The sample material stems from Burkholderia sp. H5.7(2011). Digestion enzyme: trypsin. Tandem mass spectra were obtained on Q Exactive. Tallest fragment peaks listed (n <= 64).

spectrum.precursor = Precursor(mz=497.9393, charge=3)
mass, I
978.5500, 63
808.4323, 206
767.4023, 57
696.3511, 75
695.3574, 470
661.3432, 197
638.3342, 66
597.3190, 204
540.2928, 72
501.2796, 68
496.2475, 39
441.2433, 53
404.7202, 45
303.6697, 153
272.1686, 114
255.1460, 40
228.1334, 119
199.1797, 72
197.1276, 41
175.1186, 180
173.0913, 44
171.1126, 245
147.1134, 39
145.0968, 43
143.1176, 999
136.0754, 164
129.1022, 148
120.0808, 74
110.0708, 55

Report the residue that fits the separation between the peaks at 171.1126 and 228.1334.
That is a gap of 57.0208, so it matches glycine (G) (residue mass 57.0215).

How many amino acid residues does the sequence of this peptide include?
It contains 16 residues.

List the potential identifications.
GLGAGGTGLIGHTQPR - 99%

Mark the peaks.
Imm-H: 110.0708
a2: 143.1176
b2: 171.1126
y1: 175.1186
b3: 228.1334
y2-17: 255.1460
y2: 272.1686
y7^2: 404.7202
b7-18: 496.2475
y4: 501.2796
y10^2: 540.2928
y12^2: 597.3190
y5: 638.3342
y14^2: 661.3432
y6: 695.3574
y7: 808.4323
y9: 978.5500

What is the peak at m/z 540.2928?
m/z 540.2928 is labelled y10^2, which refers to the last 10 residues (TGLIGHTQPR), charge 2+.